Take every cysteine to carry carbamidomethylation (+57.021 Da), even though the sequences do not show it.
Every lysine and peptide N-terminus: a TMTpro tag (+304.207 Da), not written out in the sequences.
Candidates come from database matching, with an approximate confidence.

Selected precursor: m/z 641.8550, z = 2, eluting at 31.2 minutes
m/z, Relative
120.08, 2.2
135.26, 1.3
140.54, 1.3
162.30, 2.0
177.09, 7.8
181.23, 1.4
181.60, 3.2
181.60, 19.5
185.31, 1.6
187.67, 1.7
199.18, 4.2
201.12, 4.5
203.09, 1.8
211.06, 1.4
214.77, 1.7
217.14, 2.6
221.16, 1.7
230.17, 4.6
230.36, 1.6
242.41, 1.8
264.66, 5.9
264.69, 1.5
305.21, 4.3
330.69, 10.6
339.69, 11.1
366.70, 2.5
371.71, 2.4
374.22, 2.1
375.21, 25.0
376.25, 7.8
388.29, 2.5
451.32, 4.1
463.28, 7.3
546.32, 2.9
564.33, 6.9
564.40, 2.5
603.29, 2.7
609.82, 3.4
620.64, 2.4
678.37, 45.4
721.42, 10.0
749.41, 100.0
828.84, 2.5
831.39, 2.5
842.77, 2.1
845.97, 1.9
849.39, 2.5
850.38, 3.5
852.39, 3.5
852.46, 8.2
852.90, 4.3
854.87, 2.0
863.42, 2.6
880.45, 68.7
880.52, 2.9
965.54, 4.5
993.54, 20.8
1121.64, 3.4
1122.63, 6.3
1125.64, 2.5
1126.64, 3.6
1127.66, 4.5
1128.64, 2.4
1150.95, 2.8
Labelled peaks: 177.09 -> y2 +SA; 376.25 -> b1 +A; 463.28 -> b2 +S; 564.33 -> b3 +T; 678.37 -> b4 +N; 749.41 -> b5 +A; 880.45 -> b6 +M; 993.54 -> b7 +L; 546.32 -> b3-18; 863.42 -> b6-17; 721.42 -> a5; 852.46 -> a6; 965.54 -> a7; 201.12 -> internal IS; 203.09 -> internal AM; 305.21 -> whole tag
Candidate sequences:
- ASTNAMLISA (confident, 99%)
Chemical formula: C48[13C]7H96N12[15N]2O18S
Explained intensity: 62%
Source protein: ATP-dependent RNA helicase DHX15 (Dhx15, O35286)
Protein positions: 63-72
Taxon: Mus musculus
Specificity: one end was not made by the enzyme
Stretches of unproven order: S9-A10

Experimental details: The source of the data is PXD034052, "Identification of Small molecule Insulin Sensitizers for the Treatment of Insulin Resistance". Sample source (organism): Mus musculus. Conditions of this sample: multiplex: pooled TMTpro-16plex channels of mixed experimental conditions. The peptides result from digestion with trypsin. Spectra were recorded on Orbitrap Eclipse using HCD fragmentation.